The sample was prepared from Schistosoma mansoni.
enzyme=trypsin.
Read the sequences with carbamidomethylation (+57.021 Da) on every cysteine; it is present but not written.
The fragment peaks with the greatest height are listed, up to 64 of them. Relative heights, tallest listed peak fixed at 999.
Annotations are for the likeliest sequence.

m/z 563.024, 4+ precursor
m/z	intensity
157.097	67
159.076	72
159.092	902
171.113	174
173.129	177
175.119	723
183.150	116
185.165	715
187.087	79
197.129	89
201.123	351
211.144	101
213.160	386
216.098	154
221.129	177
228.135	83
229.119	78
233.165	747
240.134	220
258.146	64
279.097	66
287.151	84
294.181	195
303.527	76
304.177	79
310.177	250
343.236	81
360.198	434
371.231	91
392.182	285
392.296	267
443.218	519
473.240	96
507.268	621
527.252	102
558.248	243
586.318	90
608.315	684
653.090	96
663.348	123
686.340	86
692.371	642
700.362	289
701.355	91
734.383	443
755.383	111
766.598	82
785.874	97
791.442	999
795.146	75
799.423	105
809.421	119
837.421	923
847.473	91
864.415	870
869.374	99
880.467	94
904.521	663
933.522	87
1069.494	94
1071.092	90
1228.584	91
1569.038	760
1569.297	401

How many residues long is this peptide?
Number of residues: 19.

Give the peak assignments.
- 175.119: y1
- 360.198: y3
- 507.268: y4
- 608.315: y5
- 755.383: y6
- 1228.584: y10
- 304.177: b2
- 700.362: b6
- 837.421: b7
- 287.151: b2-17
- 809.421: a7
- 159.092: imm(W)

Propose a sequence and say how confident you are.
1. FRPMPAHPSETGWFTFANR, probability 99%

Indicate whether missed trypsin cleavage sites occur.
None.

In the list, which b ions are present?
b2, b6 and b7.